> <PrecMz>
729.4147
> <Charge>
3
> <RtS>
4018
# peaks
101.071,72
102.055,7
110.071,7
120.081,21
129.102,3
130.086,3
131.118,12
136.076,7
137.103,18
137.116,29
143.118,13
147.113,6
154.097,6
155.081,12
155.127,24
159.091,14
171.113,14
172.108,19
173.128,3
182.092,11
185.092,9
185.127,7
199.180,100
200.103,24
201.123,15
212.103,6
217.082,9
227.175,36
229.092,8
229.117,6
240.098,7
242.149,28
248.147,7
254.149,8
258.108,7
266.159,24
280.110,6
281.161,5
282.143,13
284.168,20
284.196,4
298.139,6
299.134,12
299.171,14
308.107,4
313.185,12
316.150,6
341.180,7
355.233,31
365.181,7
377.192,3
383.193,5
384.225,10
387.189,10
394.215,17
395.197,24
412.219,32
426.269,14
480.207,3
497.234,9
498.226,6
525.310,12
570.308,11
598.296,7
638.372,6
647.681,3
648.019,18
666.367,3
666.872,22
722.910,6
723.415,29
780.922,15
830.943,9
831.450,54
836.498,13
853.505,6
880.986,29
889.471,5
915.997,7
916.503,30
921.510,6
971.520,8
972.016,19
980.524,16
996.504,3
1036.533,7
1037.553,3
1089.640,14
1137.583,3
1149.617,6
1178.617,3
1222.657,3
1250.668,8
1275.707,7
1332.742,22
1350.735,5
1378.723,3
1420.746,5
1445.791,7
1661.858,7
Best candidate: LLQAVTDLGWSR[+10.0083]PTLIQEK[+8.0142], probability 0.99
PTMs: a heavy SILAC label on R12 and a heavy SILAC label on K19 | Calculated monoisotopic mass: 2185.2226 Da | Explained intensity: 69% | Species: Homo sapiens | Neutral mass: 2185.222 Da | Order taken from the database: V5-T6, S11-R12, P13-L15, I16-Q17
Peaks accounted for:
199.18: a2
101.07: imm. Q
831.45: b15++
227.18: b2
355.23: b3
916.50: y16++
723.42: y12++
137.12: y1-H2O
880.99: y15++
242.15: internal LQ
155.13: y1
266.16: y2-H2O
200.10: internal QA
395.20: y3-NH3
1332.74: y11
666.87: y11++
284.17: y2
172.11: internal QA-CO
972.02: y17-NH3++
394.22: y3-H2O
980.52: y17++
780.92: y13++
201.12: internal VT
299.17: internal QAV
426.27: b4
171.11: internal AV
1089.64: y9
159.09: imm. W
143.12: internal AV-CO
836.50: y7
525.31: y4
313.19: internal LQA
387.19: internal AVTD
217.08: internal TD
254.15: internal SR[+10.0083]
971.52: y17-H2O++
102.06: imm. E
1275.71: y10
258.11: internal QE
240.10: internal QE-H2O
638.37: y10++
298.14: internal VTD-H2O
229.12: internal DL
316.15: internal VTD
1350.74: b12
173.13: internal VT-CO

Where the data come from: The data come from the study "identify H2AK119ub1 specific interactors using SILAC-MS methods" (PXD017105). This sample is of Homo sapiens origin. Recorded for this sample: strain: HEK293T; material: nuclear extract pull-down; extract: mononucleosome pull-down, in-gel digest; bait: H2AK119ub1 mononucleosome and unmodified H2A mononucleosome mixed. Protease used: trypsin. Instrument used: Q Exactive. Fragmentation used: HCD.